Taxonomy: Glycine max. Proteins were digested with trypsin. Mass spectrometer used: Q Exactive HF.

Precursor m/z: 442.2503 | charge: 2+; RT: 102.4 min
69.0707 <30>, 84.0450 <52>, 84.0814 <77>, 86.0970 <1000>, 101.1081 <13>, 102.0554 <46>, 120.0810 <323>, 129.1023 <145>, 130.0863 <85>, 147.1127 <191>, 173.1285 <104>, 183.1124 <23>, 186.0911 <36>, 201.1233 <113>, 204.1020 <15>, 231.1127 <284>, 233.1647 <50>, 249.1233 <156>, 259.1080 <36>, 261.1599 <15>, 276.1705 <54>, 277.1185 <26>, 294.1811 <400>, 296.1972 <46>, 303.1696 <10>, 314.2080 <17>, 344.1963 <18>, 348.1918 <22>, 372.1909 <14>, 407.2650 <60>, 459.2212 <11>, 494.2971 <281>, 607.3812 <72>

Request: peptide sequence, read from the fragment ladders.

From precursor m/z 442.2503 and charge 2+, the neutral mass comes to 882.486 Da.

y ladder, starting at 19.018 for water plus a proton, read from the C-terminus:
y1 147.1127: +128.0949 = K
y2 294.1811: +147.0684 = F
y3 407.2650: +113.0839 = L/I
y4 494.2971: +87.0321 = S
y5 607.3812: +113.0841 = L/I
MH+ exceeds the last y ion by 276.11, corresponding to a gap that may be E + F (this step gives no order)

So far the sequence reads <276.11>LSLFK, with masses in place of the unread parts. L stands for leucine or isoleucine, which have the same mass.

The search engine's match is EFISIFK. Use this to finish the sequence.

EF accounts for the 276.11 gap (calc. 276.111).
Peptide mass: 882.485 Da (calculated).

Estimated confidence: confident, 99%
Fragment ions:
84.0450 immonium E-18
84.0814 immonium K-17
86.0970 immonium L/I
101.1081 immonium K
102.0554 a1
120.0810 immonium F
129.1023 y1-18
130.0863 y1-17
147.1127 y1
173.1285 int IS-28
183.1124 int IS-18
201.1233 int IS
233.1647 int FI-28
249.1233 a2
259.1080 b2-18
261.1599 int FI
276.1705 y2-18
277.1185 b2
294.1811 y2
296.1972 int ISI-18
314.2080 int ISI
348.1918 int FIS
372.1909 b3-18
407.2650 y3
459.2212 b4-18
494.2971 y4
607.3812 y5